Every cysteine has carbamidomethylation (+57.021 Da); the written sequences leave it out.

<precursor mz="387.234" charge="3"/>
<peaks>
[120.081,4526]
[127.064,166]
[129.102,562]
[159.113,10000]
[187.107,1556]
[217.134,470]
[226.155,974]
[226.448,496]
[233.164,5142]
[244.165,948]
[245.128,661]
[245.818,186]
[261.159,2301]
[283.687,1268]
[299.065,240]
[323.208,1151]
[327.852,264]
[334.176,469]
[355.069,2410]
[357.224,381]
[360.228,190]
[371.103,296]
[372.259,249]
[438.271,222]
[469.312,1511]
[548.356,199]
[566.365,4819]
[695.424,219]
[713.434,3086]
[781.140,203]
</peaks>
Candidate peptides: {"SVFLFPPKPK": 0.50, "SVFIFPPKPK": 0.50}
Mass alone cannot separate the I and L versions.
Precursor neutral mass: 1158.680 Da
Ions assigned, taking the likeliest candidate: 120.081 [immonium F] | 129.102 [y1-H2O] | 159.113 [a2] | 187.107 [b2] | 217.134 [int FP-CO] | 226.155 [y2-H2O] | 233.164 [int FL-CO] | 244.165 [y2] | 245.128 [int FP] | 261.159 [int FL] | 283.687 [y5²⁺] | 323.208 [int PPK] | 334.176 [b3] | 357.224 [y6²⁺] | 360.228 [int VFL] | 372.259 [y3] | 469.312 [y4] | 566.365 [y5] | 713.434 [y6]

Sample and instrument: Experimental condition: organism: Mycobacterium smegmatis; material: cell lysate immunoprecipitate; treatment: anti-FLAG pull-down; time: 12 h growth. The sample was digested using trypsin. Instrument used: orbitrap. Fragmentation used: HCD.